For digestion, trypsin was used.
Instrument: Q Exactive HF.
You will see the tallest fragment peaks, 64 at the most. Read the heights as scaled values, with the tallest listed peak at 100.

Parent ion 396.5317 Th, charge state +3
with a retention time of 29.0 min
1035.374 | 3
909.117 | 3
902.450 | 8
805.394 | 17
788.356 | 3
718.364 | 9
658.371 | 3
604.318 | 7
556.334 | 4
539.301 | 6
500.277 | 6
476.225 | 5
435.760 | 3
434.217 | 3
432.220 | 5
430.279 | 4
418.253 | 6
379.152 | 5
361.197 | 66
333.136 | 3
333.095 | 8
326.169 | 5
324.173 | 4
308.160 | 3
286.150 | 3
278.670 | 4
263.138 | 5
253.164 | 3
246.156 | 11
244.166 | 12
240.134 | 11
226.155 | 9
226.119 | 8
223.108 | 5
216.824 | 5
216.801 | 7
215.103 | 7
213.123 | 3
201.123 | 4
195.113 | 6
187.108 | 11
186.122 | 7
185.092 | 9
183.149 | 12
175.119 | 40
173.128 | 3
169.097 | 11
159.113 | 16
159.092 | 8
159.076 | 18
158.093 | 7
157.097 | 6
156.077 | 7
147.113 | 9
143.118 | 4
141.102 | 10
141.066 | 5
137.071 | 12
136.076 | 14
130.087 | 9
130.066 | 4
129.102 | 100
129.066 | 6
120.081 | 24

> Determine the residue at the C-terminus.
Arginine, i.e. R.

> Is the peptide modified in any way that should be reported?
No.

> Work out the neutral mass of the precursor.
1186.573 Da, where the mass equals 3 times (m/z − 1.00728).

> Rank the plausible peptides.
1. VDAPSNKDWR (confidence 99%)

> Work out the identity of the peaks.
  158.093 y1-NH3
  159.092 W immonium
  175.119 y1
  187.108 a2
  215.103 b2
  361.197 y2
  476.225 y3
  604.318 y4
  718.364 y5
  805.394 y6
  902.450 y7

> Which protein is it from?
Glyceraldehyde-3-phosphate dehydrogenase (IFM46972_04506, A0A8H3NNS8, Aspergillus udagawae), residues 227 to 236 (shared; other genes: 7).

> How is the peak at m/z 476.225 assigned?
The signal at m/z 476.225 is annotated y3: the last 3 residues (DWR), charge 1+.

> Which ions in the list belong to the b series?
b2.

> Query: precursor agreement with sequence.
That is an error of +0.2 ppm, since the calculated m/z is 396.5316.